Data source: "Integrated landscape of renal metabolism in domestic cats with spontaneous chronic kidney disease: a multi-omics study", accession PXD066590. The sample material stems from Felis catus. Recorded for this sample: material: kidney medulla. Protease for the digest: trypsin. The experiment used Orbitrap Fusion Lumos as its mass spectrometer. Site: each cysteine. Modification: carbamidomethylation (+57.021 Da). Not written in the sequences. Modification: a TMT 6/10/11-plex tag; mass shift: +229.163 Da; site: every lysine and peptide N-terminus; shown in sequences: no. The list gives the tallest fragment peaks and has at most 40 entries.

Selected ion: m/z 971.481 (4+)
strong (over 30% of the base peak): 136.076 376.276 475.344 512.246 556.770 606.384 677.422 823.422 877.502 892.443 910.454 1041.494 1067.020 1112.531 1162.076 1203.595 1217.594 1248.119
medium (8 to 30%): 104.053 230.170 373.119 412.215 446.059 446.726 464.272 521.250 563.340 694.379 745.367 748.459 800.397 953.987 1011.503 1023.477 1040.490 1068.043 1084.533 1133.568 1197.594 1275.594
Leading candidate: AYVMESMAYLTAGMLDRPGFPDCSIEAAMVK [near certain, 99%]
Elemental formula: C165[13C]8H274N38[15N]2O50S5
Monoisotopic mass: 3881.8940 Da
Cleavages seen: 23 of 30
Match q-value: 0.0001
Protein match: Acyl-CoA dehydrogenase family member 9 (ACAD9, A0ABI7WV24)
Location: 353-383
Organism: Felis catus
Interpreted peaks:
104.05 → immonium M
136.08 → immonium Y
230.17 → cleaved tag
373.12 → int(PDC)
376.28 → y1
464.27 → b2
475.34 → y2
563.34 → b3
606.38 → y3
677.42 → y4
694.38 → b4
748.46 → y5
823.42 → b5
877.50 → y6
892.44 → b6-H2O
910.45 → b6
953.99 → y15^2
1011.50 → y16^2
1023.48 → b7-H2O
1041.49 → b7
1067.02 → b17^2
1068.04 → y17^2
1084.53 → a8
1112.53 → b8
1133.57 → y18^2
1162.08 → y19^2
1197.59 → y20^2
1217.59 → b20^2
1248.12 → y21^2
1275.59 → b9